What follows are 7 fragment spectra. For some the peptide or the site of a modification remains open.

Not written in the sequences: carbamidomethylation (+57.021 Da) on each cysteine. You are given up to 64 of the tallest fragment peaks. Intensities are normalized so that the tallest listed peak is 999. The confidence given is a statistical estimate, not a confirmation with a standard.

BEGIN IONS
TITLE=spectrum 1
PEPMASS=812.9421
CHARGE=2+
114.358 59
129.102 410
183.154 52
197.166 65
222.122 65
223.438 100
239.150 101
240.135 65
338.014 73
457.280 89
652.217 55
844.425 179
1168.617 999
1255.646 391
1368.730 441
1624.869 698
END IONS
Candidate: KQLSPNIANIENQR
Confidence: probable
Molecular formula: C68H117N23O23
Precursor mass error: +0.2 ppm
Share of listed intensity explained: 59%
Species: Nitrososphaera viennensis
What each peak is: 239.150 -> b2-H2O; 240.135 -> b2-NH3; 457.280 -> b4; 844.425 -> y7; 1168.617 -> y10; 1255.646 -> y11; 1368.730 -> y12

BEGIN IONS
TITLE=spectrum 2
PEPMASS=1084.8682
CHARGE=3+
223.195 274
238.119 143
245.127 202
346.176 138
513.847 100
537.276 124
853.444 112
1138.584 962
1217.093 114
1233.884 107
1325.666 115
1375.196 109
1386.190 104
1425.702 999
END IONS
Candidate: GTPFTGFLYAGIMVDEKTGEPYVLEFNTR
Confidence: possible
What each peak is: 238.119 -> b3-H2O; 245.127 -> int(PF); 346.176 -> int(TPF); 537.276 -> y4; 1138.584 -> y9; 1375.196 -> y24 2+; 1425.702 -> y12

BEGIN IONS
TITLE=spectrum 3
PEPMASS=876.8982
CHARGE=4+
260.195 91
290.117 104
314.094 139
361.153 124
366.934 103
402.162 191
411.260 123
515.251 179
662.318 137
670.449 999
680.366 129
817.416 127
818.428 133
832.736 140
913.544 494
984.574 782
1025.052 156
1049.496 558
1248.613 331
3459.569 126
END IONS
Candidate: AGMTGMDDTEPDDIKMKLDEYVTMHEAFSVK
Confidence: possible
What each peak is: 290.117 -> int(GMT); 361.153 -> b4; 680.366 -> y6; 817.416 -> y7; 832.736 -> y21 3+; 1049.496 -> y9; 1248.613 -> y21 2+

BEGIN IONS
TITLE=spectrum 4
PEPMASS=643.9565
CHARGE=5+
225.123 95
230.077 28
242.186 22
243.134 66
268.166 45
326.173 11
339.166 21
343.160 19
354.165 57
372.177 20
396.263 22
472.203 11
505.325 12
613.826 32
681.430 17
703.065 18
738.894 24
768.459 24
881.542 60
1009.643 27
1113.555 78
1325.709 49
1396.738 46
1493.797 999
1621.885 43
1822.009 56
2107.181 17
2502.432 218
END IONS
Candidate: EIEINDPGLKTAISLKPAVLPNTFGRHER
Confidence: probable
Molecular formula: C143H235N41O43
Precursor mass error: -0.0 ppm
Share of listed intensity explained: 92%
Species: Nitrososphaera viennensis
What each peak is: 225.123 -> b2-H2O; 230.077 -> int(ND); 242.186 -> int(LK); 243.134 -> b2; 268.166 -> int(PGL); 343.160 -> int(IND); 354.165 -> b3-H2O; 372.177 -> b3; 396.263 -> int(PGLK); 472.203 -> int(EIND); 613.826 -> y10 2+; 703.065 -> y19 3+; 738.894 -> y13-NH3 2+; 1113.555 -> y9; 1325.709 -> y11; 1396.738 -> y12; 1493.797 -> y13; 1621.885 -> y14; 1822.009 -> y16; 2107.181 -> y19; 2502.432 -> y23

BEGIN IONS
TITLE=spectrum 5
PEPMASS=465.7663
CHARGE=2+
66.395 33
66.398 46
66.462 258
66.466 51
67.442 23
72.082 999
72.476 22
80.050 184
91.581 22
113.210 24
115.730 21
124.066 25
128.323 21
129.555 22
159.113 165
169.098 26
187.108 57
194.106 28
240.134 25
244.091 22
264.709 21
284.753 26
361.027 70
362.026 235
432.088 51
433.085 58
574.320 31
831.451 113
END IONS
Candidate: VSAVNEALK
Confidence: probable
Molecular formula: C40H71N11O14
Precursor mass error: -0.2 ppm
Share of listed intensity explained: 54%
Species: Nitrososphaera viennensis
What each peak is: 72.082 -> imm. V; 159.113 -> a2; 169.098 -> b2-H2O; 187.108 -> b2; 240.134 -> b3-H2O; 244.091 -> int(NE); 574.320 -> y5; 831.451 -> y8

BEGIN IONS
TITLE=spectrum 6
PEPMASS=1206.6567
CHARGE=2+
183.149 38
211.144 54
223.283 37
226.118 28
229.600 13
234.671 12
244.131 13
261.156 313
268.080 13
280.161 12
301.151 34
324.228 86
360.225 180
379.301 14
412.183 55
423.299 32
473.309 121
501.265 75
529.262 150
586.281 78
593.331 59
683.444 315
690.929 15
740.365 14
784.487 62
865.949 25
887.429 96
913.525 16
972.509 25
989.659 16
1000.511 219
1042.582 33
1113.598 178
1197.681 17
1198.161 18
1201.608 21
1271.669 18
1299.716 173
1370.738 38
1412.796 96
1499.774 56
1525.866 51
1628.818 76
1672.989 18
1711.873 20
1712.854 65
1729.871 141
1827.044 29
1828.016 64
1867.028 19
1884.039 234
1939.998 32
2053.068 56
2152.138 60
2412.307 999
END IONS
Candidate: KGDEVGPGFILGTVEETPLLVNK
Confidence: confident
Molecular formula: C109H178N26O35
Precursor mass error: +1.7 ppm
Share of listed intensity explained: 92%
Species: Nitrososphaera viennensis
What each peak is: 183.149 -> int(PL-CO); 211.144 -> int(PL); 244.131 -> y2-NH3; 261.156 -> y2; 301.151 -> b3; 324.228 -> int(PLL); 360.225 -> y3; 412.183 -> b4-H2O; 423.299 -> int(PLLV); 473.309 -> y4; 501.265 -> a5; 529.262 -> b5; 586.281 -> b6; 683.444 -> y6; 740.365 -> b8; 784.487 -> y7; 887.429 -> b9; 913.525 -> y8; 972.509 -> a10; 1000.511 -> b10; 1042.582 -> y9; 1113.598 -> b11; 1198.161 -> precursor-NH3 2+; 1271.669 -> b13; 1299.716 -> y12; 1370.738 -> b14; 1412.796 -> y13; 1499.774 -> b15; 1525.866 -> y14; 1628.818 -> b16; 1711.873 -> b17-H2O; 1712.854 -> b17-NH3; 1729.871 -> b17; 1827.044 -> y17; 1867.028 -> y18-NH3; 1884.039 -> y18; 1939.998 -> b19; 2053.068 -> b20; 2152.138 -> b21; 2412.307 -> precursor

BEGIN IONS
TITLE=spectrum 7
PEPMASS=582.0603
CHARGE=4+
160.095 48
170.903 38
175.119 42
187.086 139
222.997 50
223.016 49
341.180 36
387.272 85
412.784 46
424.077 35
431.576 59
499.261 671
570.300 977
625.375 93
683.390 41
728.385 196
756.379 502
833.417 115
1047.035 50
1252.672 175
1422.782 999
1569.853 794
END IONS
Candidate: RAGVDAWFGLGDRDLATHVLR
Confidence: probable
Molecular formula: C103H161N33O29
Precursor mass error: -0.7 ppm
Share of listed intensity explained: 87%
Species: Nitrososphaera viennensis
What each peak is: 175.119 -> y1; 387.272 -> y3; 499.261 -> b5; 570.300 -> b6; 625.375 -> y5; 683.390 -> y12 2+; 728.385 -> a7; 756.379 -> b7; 1252.672 -> y11; 1422.782 -> y13; 1569.853 -> y14

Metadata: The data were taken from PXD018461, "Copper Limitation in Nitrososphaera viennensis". Sample origin: Nitrososphaera viennensis EN76. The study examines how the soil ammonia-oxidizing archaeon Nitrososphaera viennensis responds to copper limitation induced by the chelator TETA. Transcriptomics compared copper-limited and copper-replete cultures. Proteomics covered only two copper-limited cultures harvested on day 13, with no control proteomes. Digestion was done with trypsin. Measured on Q Exactive Plus. Fragments with a clear isotope pattern were recalculated as singly charged ions.